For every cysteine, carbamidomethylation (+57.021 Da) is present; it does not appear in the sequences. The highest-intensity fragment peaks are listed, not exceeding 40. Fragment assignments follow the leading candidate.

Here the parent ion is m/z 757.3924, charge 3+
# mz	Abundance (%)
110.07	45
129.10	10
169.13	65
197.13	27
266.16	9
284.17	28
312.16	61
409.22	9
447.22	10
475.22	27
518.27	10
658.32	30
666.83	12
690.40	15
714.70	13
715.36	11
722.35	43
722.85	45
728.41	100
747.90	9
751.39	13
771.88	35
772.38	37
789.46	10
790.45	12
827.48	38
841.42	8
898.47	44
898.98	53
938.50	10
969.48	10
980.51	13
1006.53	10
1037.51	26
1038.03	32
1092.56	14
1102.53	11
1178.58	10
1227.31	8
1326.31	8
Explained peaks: {"284.17": "y2 +HK", "518.27": "y4 +SF", "728.41": "y6 +PI", "827.48": "y7 +V", "898.47": "y15++", "1037.51": "y17++ +DY", "197.13": "b2 +PV", "312.16": "b3 +D", "475.22": "b4 +Y", "1178.58": "b10", "658.32": "b11++ +H", "722.35": "b12++ +Q", "771.88": "b13++ +V", "129.10": "y1-H2O", "266.16": "y2-H2O", "938.50": "y8-NH3", "169.13": "a2", "447.22": "a4", "751.39": "precursor-H2O+++", "110.07": "imm H", "722.85": "b12++ 13C", "772.38": "b13++ 13C", "898.98": "y15++ 13C"}
Best candidate: PVDYPKDYLSHQVPISFHK (confident)
Modified residues: none | Calculated mass: 2269.1532 Da | Precursor mass error: +1.0 ppm | Share of listed intensity explained: 79% | Organism: Homo sapiens | Measured neutral mass: 2269.155 Da | Order taken from the database: P1-V2, P5-S10, P14-I15, S16-F17, H18-K19

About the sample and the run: Derived from Homo sapiens. Cleavage enzyme: trypsin. Peptides were fragmented with HCD.